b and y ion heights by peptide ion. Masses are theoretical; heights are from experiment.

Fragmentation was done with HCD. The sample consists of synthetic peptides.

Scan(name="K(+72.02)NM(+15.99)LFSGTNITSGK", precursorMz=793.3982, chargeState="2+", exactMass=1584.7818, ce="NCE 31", productMz=np.array([291.166, 864.442, 1011.511, 315.166, 462.202, 392.214, 147.113, 777.410, 575.286, 1124.595, 204.134, 541.253, 619.341, 505.298, 648.319, 1271.630, 967.455, 720.389, 1081.498, 1385.673, 809.386, 484.231, 722.354, 720.345, 433.707, 506.259]), I=np.array([1000, 982, 900, 846, 627, 601, 367, 317, 297, 275, 205, 188, 178, 145, 145, 96, 94, 92, 85, 85, 49, 48, 44, 40, 38, 36]), assignment=["y3", "y9", "y10", "b2", "b3", "y4", "y1", "y8", "b4", "y11", "y2", "b9²⁺", "y6", "y5", "b11²⁺", "y12", "b8", "y7", "b9", "y13", "b6", "b8²⁺", "b5", "b13²⁺", "b7²⁺", "y10²⁺"])

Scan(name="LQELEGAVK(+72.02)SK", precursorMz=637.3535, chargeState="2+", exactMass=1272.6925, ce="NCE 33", productMz=np.array([1032.557, 242.150, 661.388, 371.193, 790.430, 434.261, 903.515, 147.113, 533.329, 670.341, 234.145, 613.319, 484.277]), I=np.array([1000, 853, 729, 634, 628, 579, 555, 422, 261, 175, 157, 70, 51]), assignment=["y9", "b2", "y6", "b3", "y7", "y3", "y8", "y1", "y4", "b6", "y2", "b5", "b4"])

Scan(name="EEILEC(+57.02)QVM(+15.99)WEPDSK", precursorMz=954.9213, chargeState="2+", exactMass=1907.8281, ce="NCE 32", productMz=np.array([259.092, 446.225, 234.145, 372.177, 761.346, 147.113, 485.261, 349.172, 614.303, 908.382, 1007.450, 575.267, 825.879, 1135.509, 1001.461, 712.795, 1463.618, 568.258]), I=np.array([1000, 989, 502, 339, 275, 169, 130, 112, 102, 88, 81, 79, 52, 49, 32, 12, 5, 5]), assignment=["b2", "y4", "y2", "b3", "y6", "y1", "b4", "y3", "b5", "y7", "y8", "y5", "y13²⁺", "y9", "b8", "y11²⁺", "b11", "y9²⁺"])

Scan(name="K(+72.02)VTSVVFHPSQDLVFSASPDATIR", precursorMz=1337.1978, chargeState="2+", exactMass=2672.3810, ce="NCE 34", productMz=np.array([1703.860, 460.288, 401.239, 300.192, 1276.690, 1064.537, 175.119, 587.340, 488.271, 970.536, 672.367, 1840.919, 917.469, 1163.605, 830.437, 759.400, 686.408, 288.203, 1987.987, 1391.717, 1606.807, 760.391, 833.477]), I=np.array([1000, 787, 307, 306, 252, 247, 247, 217, 168, 163, 157, 146, 140, 126, 113, 107, 106, 93, 90, 85, 80, 51, 33]), assignment=["y16", "y4", "b3", "b2", "y12", "y10", "y1", "b5", "b4", "b8", "y6", "y17", "y9", "y11", "y8", "y7", "b6", "y2", "y18", "y13", "y15", "y14²⁺", "b7"])